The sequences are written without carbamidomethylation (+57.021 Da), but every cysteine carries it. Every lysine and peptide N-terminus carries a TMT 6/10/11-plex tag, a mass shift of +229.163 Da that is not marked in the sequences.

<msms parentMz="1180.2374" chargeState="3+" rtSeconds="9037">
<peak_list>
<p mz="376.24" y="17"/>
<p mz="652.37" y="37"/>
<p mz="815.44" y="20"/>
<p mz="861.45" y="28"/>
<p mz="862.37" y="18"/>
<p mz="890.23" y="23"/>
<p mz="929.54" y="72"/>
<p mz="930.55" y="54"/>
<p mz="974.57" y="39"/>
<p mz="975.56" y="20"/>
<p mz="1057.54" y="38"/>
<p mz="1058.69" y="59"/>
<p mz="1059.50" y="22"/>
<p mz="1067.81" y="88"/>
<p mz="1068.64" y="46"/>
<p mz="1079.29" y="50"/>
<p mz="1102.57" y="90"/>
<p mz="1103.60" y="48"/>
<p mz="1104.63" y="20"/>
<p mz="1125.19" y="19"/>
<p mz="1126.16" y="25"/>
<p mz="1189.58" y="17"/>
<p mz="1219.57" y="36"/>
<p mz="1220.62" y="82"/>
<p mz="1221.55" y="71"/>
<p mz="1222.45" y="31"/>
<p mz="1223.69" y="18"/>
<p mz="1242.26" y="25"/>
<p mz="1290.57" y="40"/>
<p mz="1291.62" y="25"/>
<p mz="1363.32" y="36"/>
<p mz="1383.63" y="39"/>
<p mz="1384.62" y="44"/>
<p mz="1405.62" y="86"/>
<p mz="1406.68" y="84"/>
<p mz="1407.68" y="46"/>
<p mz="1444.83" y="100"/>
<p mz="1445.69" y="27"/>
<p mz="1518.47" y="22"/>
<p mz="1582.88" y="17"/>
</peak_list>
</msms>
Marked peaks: 376.24 = y1 +K; 652.37 = y3 +FE; 815.44 = y4 +Y; 929.54 = y5 +N; 1057.54 = y6 +Q; 1220.62 = y7 +Y; 1383.63 = y8 +Y; 1067.81 = y14(2+); 1125.19 = y15(2+) +D; 861.45 = b5; 974.57 = b6 +L; 1102.57 = b7 +Q; 1189.58 = b8 +S; 1290.57 = b9 +T; 1405.62 = b10 +D; 890.23 = b13(2+) +PYL; 862.37 = b5 M+1; 930.55 = y5 M+1; 975.56 = b6 M+1; 1103.60 = b7 M+1; 1221.55 = y7 M+1; 1291.62 = b9 M+1; 1406.68 = b10 M+1
Leading candidate: IQMMQLQSTDPYLDDFYYQNYFEK
Match confidence: near certain, 99%
Close rivals: -
Modified residues: only the fixed ones
Formula: C157[13C]8H238N32[15N]2O48S2
Share of listed intensity explained: 63%
Measured neutral mass: 3537.690 Da
Residues whose order the peaks leave open: I1-Q5, P11-L13, D14-F16, F22-E23

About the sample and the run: Species sampled: Homo sapiens. The sample: fraction: 17. Cleaved with trypsin. Tandem mass spectra were obtained on Orbitrap Fusion Lumos by means of CID fragmentation. Expect fragment mass errors of up to 0.5 m/z.